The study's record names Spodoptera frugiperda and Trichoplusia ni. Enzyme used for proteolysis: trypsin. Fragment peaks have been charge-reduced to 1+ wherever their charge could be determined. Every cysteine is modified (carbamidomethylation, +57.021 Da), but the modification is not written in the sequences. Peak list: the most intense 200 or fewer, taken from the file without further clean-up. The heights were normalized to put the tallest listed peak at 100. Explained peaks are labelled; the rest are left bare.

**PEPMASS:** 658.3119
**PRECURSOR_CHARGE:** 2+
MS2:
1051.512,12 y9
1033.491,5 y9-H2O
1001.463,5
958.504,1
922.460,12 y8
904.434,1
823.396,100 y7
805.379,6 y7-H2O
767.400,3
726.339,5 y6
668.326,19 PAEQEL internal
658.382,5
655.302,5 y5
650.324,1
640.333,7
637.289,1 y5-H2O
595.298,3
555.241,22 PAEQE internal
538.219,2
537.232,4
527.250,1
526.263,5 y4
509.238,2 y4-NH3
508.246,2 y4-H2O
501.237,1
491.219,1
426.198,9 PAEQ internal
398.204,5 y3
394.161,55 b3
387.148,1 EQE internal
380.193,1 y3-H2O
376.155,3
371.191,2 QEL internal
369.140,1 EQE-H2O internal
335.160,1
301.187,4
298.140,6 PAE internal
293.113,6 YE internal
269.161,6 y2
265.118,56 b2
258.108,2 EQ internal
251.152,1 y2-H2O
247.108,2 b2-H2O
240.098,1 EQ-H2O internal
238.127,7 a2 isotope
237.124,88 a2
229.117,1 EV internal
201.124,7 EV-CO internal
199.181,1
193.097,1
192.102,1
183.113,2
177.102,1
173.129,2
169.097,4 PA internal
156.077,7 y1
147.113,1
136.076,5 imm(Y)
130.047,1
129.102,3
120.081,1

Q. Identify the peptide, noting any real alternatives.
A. TYEVPAEQELH
Reliability: 99%
Other candidates: none